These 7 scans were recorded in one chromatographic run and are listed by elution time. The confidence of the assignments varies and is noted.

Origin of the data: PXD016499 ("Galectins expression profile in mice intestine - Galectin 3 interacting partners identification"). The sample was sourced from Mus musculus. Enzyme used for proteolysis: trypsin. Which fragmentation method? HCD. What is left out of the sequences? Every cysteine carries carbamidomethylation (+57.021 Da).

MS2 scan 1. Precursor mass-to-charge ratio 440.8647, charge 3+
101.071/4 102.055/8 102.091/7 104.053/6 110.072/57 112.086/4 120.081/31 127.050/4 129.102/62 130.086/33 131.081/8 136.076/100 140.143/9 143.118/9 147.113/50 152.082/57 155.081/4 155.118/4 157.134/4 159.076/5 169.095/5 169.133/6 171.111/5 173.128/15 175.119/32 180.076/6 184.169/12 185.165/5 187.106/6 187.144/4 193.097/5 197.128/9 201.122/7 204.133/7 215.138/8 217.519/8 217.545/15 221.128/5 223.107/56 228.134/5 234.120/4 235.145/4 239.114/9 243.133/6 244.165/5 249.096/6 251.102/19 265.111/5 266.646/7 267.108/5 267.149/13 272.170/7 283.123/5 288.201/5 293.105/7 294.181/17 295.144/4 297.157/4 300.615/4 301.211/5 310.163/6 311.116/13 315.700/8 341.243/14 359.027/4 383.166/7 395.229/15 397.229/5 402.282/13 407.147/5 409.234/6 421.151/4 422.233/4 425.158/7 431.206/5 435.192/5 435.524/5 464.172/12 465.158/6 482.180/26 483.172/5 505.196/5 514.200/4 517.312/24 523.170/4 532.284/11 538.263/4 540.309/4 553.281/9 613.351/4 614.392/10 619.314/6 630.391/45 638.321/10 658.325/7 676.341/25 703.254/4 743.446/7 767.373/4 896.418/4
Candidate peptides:
1. [Acetyl]-HMNGYGSHTFK (prob. 90%)
Fragment assignments: 147.113 y1+; 294.181 y2+; 395.229 y3+; 532.284 y4+; 266.646 y4++; 619.314 y5+; 310.163 y5++; 676.341 y6+; 896.418 y8+; 180.076 b1+; 311.116 b2+; 425.158 b3+; 482.180 b4+; 514.200 b9++; 129.102 y1-H2O+; 130.086 y1-NH3+; 658.325 y6-H2O+; 293.105 b2-H2O+; 407.147 b3-H2O+; 464.172 b4-H2O+; 465.158 b4-NH3+; 505.196 b9-H2O++; 152.082 a1+; 283.123 a2+; 435.192 parent-NH3+++; 239.114 int(HT); 383.166 int(GSHT); 104.053 Imm-M; 110.072 Imm-H; 120.081 Imm-F; 136.076 Imm-Y; 435.524 parent-NH3+++ 13C

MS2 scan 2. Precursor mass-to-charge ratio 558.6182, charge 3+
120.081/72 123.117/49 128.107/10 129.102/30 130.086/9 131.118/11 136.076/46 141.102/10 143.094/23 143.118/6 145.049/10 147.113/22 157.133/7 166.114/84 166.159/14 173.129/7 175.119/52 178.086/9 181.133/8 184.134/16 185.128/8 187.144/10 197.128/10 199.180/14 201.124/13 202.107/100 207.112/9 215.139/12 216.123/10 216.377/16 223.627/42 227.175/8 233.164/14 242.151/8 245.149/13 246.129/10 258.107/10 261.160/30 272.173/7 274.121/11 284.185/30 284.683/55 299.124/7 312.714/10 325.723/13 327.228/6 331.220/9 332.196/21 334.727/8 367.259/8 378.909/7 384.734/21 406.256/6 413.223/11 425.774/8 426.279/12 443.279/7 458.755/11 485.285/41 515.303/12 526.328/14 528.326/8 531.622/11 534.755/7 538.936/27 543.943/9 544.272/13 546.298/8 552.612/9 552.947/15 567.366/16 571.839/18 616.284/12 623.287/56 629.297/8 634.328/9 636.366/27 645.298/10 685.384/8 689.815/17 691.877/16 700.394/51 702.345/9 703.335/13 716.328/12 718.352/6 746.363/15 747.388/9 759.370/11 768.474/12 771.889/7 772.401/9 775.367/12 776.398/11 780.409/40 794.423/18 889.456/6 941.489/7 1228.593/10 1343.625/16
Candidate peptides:
1. [Delta:H(2)C(2)]-RLFYSTFATDDRR (prob. 75%)
Fragment assignments: 175.119 y1+; 331.220 y2+; 166.114 y2++; 223.627 y3++; 534.755 y9++; 616.284 y10++; 689.815 y11++; 746.363 y12++; 443.279 b3+; 794.423 b6+; 941.489 b7+; 1228.593 b10+; 1343.625 b11+; 645.298 y5-NH3+; 716.328 y6-NH3+; 776.398 b6-H2O+; 552.612 parent-H2O+++; 552.947 parent-NH3+++; 120.081 Imm-F; 136.076 Imm-Y

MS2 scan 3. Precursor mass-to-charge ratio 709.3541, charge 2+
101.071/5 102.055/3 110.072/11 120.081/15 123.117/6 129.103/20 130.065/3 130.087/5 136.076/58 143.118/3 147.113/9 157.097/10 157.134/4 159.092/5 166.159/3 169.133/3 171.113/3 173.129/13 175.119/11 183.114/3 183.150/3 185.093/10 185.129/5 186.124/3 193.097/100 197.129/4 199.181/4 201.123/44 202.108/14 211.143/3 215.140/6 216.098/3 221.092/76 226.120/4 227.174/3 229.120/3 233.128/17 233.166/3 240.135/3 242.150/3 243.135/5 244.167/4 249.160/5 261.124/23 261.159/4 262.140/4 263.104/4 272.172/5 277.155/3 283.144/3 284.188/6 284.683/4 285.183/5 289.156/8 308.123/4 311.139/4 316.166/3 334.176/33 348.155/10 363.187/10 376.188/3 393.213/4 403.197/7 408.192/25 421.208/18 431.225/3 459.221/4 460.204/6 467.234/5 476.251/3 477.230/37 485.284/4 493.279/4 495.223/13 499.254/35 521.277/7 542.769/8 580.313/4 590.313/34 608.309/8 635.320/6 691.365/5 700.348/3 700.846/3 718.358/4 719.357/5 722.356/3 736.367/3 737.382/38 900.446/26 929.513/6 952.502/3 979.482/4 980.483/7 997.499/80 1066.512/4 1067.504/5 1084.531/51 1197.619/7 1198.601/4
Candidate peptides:
1. GYISPYFINTS[Formyl]K (prob. 90%)
Fragment assignments: 147.113 y1+; 262.140 y2+; 363.187 y3+; 477.230 y4+; 590.313 y5+; 737.382 y6+; 900.446 y7+; 997.499 y8+; 499.254 y8++; 1084.531 y9+; 542.769 y9++; 1197.619 y10+; 221.092 b2+; 334.176 b3+; 421.208 b4+; 129.103 y1-H2O+; 130.087 y1-NH3+; 459.221 y4-H2O+; 460.204 y4-NH3+; 979.482 y8-H2O+; 1066.512 y9-H2O+; 1067.504 y9-NH3+; 316.166 b3-H2O+; 403.197 b4-H2O+; 193.097 a2+; 393.213 a4+; 700.348 parent-H2O++; 700.846 parent-NH3++; 157.097 int(SP-CO); 173.129 int(IS-CO); 183.114 int(IS-H2O); 185.093 int(SP); 201.123 int(IS); 216.098 int(NT); 233.128 int(PY-CO); 233.166 int(FI-CO); 249.160 int(YI-CO); 261.124 int(PY); 261.159 int(FI); 277.155 int(YI); 283.144 int(YF-CO); 311.139 int(YF); 348.155 int(SPY); 408.192 int(PYF); 476.251 int(FINT); 495.223 int(SPYF); 521.277 int(PYFI); 635.320 int(PYFIN); 736.367 int(PYFINT); 120.081 Imm-F; 136.076 Imm-Y

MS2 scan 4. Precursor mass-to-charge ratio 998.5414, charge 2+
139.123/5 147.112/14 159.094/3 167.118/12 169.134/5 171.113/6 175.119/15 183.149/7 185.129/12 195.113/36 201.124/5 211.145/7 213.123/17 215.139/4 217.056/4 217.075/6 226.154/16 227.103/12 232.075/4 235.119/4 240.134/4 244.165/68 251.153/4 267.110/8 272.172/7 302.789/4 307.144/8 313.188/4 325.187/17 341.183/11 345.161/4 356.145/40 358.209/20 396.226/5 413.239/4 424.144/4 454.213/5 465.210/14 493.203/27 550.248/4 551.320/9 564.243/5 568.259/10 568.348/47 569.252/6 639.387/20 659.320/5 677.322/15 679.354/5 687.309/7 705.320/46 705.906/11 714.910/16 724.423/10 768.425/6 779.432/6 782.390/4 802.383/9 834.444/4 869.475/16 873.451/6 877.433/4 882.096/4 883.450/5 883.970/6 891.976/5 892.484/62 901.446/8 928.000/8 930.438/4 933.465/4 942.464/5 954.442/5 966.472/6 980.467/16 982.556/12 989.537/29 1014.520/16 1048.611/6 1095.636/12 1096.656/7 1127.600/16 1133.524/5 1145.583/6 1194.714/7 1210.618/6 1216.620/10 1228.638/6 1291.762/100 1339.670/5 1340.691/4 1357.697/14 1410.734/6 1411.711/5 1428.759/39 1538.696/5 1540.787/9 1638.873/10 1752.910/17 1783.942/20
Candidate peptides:
1. [Acetyl]-VAPEEHPVLLTEAPLNPK (prob. 70%)
Fragment assignments: 147.112 y1+; 244.165 y2+; 358.209 y3+; 568.348 y5+; 639.387 y6+; 768.425 y7+; 869.475 y8+; 982.556 y9+; 1095.636 y10+; 1194.714 y11+; 1291.762 y12+; 714.910 y13++; 779.432 y14++; 1783.942 y16+; 892.484 y16++; 928.000 y17++; 213.123 b2+; 568.259 b5+; 705.320 b6+; 802.383 b7+; 901.446 b8+; 1014.520 b9+; 1127.600 b10+; 1228.638 b11+; 1357.697 b12+; 679.354 b12++; 1428.759 b13+; 1638.873 b15+; 1752.910 b16+; 226.154 y2-H2O+; 341.183 y3-NH3+; 551.320 y5-NH3+; 705.906 y13-H2O++; 883.970 y16-NH3++; 195.113 b2-H2O+; 550.248 b5-H2O+; 687.309 b6-H2O+; 1339.670 b12-H2O+; 1410.734 b13-H2O+; 185.129 a2+; 677.322 a6+; 873.451 a8+; 989.537 parent-H2O++; 183.149 int(PL-CO); 211.145 int(PL); 215.139 int(LT); 227.103 int(PE); 235.119 int(HP); 267.110 int(EH); 325.187 int(PLN); 356.145 int(PEE); 396.226 int(APLN); 493.203 int(PEEH)

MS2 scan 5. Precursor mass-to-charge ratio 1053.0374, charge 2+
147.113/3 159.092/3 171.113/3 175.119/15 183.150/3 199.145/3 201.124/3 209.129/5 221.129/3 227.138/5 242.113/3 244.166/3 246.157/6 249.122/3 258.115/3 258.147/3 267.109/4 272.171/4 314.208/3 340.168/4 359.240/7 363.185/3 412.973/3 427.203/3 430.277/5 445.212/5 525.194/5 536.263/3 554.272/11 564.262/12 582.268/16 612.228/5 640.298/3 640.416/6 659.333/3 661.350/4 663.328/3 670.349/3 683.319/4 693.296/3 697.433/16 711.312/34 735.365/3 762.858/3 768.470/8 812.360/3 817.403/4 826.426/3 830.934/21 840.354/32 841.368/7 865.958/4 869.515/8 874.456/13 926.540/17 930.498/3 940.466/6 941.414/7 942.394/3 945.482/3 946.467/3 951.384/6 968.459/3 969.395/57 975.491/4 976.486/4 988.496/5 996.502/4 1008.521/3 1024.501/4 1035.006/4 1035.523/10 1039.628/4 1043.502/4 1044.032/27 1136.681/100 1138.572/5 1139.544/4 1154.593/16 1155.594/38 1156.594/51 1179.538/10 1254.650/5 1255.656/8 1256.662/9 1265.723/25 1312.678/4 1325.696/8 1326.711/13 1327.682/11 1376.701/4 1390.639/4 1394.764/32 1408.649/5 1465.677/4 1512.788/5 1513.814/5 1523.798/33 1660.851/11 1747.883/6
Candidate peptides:
1. [Delta:H(2)C(2)]-ISMSHEEEPLGTAGPLALAR (prob. 80%)
Fragment assignments: 175.119 y1+; 246.157 y2+; 359.240 y3+; 430.277 y4+; 640.416 y6+; 697.433 y7+; 768.470 y8+; 869.515 y9+; 926.540 y10+; 1039.628 y11+; 1136.681 y12+; 1265.723 y13+; 1394.764 y14+; 1523.798 y15+; 1660.851 y16+; 830.934 y16++; 1747.883 y17+; 874.456 y17++; 227.138 b2+; 445.212 b4+; 582.268 b5+; 711.312 b6+; 840.354 b7+; 969.395 b8+; 1179.538 b10+; 1408.649 b13+; 1465.677 b14+; 209.129 b2-H2O+; 340.168 b3-H2O+; 427.203 b4-H2O+; 564.262 b5-H2O+; 693.296 b6-H2O+; 951.384 b8-H2O+; 1390.639 b13-H2O+; 199.145 a2+; 554.272 a5+; 683.319 a6+; 812.360 a7+; 1044.032 parent-H2O++; 171.113 int(LG); 267.109 int(HE); 525.194 int(HEEE)

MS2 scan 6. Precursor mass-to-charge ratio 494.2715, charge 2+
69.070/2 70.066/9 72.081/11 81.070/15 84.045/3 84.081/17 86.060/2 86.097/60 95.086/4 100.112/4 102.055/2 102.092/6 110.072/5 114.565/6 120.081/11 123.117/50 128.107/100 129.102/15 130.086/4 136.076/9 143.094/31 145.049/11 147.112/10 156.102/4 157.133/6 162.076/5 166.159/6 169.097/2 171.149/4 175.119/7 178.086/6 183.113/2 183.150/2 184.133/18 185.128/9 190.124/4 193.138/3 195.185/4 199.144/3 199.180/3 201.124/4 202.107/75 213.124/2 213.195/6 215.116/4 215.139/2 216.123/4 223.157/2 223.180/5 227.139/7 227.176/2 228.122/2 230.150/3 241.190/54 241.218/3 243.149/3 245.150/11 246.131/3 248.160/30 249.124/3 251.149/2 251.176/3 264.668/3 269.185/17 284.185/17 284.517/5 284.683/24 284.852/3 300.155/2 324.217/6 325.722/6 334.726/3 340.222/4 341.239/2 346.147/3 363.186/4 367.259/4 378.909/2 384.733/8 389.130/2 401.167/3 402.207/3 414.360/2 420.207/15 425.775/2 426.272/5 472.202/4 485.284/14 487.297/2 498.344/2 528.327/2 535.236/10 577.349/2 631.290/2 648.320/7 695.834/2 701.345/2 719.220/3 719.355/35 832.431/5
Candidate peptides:
1. [Acetyl]-IIALDGDTK (prob. 85%)
Fragment assignments: 147.112 y1+; 248.160 y2+; 363.186 y3+; 420.207 y4+; 535.236 y5+; 648.320 y6+; 719.355 y7+; 832.431 y8+; 156.102 b1+; 269.185 b2+; 340.222 b3+; 129.102 y1-H2O+; 130.086 y1-NH3+; 230.150 y2-H2O+; 631.290 y6-NH3+; 701.345 y7-H2O+; 251.176 b2-H2O+; 128.107 a1+; 241.190 a2+; 300.155 int(ALD); 389.130 int(DGDT); 401.167 int(LDGD); 84.081 Imm-K-NH3; 86.097 Imm-L/I

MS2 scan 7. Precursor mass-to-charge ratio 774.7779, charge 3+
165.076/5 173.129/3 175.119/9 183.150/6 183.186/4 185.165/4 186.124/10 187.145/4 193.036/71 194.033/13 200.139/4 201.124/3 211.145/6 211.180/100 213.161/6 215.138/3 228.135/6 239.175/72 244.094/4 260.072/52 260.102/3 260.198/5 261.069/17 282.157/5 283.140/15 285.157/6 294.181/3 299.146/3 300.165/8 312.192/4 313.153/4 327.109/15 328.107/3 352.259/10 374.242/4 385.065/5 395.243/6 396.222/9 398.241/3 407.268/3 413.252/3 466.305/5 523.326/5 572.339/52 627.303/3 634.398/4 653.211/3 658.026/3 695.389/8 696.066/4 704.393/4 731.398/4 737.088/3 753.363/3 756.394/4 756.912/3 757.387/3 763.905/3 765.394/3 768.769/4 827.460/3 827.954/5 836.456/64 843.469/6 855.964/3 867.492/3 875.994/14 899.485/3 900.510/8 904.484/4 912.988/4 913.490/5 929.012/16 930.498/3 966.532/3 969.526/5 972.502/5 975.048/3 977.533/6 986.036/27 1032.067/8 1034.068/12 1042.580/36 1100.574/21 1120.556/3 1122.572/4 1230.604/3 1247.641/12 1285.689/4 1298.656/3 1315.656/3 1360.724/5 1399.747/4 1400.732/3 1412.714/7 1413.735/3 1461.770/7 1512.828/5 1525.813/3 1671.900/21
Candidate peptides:
1. [Delta:H(2)C(2)]-LVINGKPITIFQERDPTNIK (prob. 90%)
Fragment assignments: 260.198 y2+; 374.242 y3+; 572.339 y5+; 843.469 y7+; 972.502 y8+; 1100.574 y9+; 1247.641 y10+; 1360.724 y11+; 1461.770 y12+; 731.398 y12++; 1671.900 y14+; 836.456 y14++; 900.510 y15++; 929.012 y16++; 986.036 y17++; 1042.580 y18++; 695.389 y18+++; 239.175 b2+; 352.259 b3+; 466.305 b4+; 523.326 b5+; 875.994 b15++; 975.048 b17++; 1032.067 b18++; 1230.604 y10-NH3+; 827.460 y14-H2O++; 827.954 y14-NH3++; 977.533 y17-NH3++; 1034.068 y18-NH3++; 634.398 b6-NH3+; 867.492 b15-NH3++; 966.532 b17-NH3++; 211.180 a2+; 768.769 parent-H2O+++; 183.150 int(PI-CO); 185.165 int(VI-CO); 186.124 int(GK); 187.145 int(IT-CO); 200.139 int(IN-CO); 211.145 int(PI); 213.161 int(VI); 215.138 int(IT); 228.135 int(IN); 285.157 int(ING); 294.181 int(PIT-H2O); 300.165 int(NGK); 312.192 int(PIT); 313.153 int(PTN); 413.252 int(INGK)